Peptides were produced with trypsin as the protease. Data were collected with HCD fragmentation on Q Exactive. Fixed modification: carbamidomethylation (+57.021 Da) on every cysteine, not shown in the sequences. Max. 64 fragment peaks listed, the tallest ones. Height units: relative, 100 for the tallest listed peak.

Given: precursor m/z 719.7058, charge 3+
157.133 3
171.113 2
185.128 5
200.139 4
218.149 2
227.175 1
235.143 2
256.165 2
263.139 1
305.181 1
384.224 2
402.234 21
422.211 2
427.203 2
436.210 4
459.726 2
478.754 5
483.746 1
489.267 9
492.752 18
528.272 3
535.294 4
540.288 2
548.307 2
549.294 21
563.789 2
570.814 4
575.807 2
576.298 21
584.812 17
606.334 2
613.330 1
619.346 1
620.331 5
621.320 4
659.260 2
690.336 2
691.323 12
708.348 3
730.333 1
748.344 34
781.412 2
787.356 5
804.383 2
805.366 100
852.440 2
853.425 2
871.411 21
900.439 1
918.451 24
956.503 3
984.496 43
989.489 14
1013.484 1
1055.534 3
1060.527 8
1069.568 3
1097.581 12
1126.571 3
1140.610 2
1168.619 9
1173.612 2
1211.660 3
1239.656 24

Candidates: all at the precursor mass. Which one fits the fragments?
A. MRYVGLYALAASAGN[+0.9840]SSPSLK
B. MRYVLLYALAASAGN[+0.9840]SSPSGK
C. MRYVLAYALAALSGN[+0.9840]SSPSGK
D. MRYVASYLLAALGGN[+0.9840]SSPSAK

Answer D: MRYVASYLLAALGGN[+0.9840]SSPSAK. The b and y ions that match come to 0 for A, 2 for B, 0 for C and 25 for D.

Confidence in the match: 98%
Identified fragments: {"218.149": "y2", "305.181": "y3", "402.234": "y4", "489.267": "y5", "576.298": "y6", "691.323": "y7", "748.344": "y8", "805.366": "y9", "918.451": "y10", "459.726": "y10^2", "989.489": "y11", "1060.527": "y12", "1173.612": "y13", "621.320": "b5", "708.348": "b6", "871.411": "b7", "436.210": "b7^2", "984.496": "b8", "492.752": "b8^2", "1097.581": "b9", "549.294": "b9^2", "1168.619": "b10", "584.812": "b10^2", "1239.656": "b11", "620.331": "b11^2", "200.139": "y2-18", "384.224": "y4-18", "730.333": "y8-18", "787.356": "y9-18", "900.439": "y10-18", "690.336": "b6-18", "427.203": "b7-18^2", "483.746": "b8-18^2", "540.288": "b9-18^2", "575.807": "b10-18^2", "956.503": "a8", "1211.660": "a11", "157.133": "internal LA-28", "171.113": "internal VA", "185.128": "internal LA", "227.175": "internal LL", "235.143": "internal YV-28", "256.165": "internal LAA", "263.139": "internal YV"}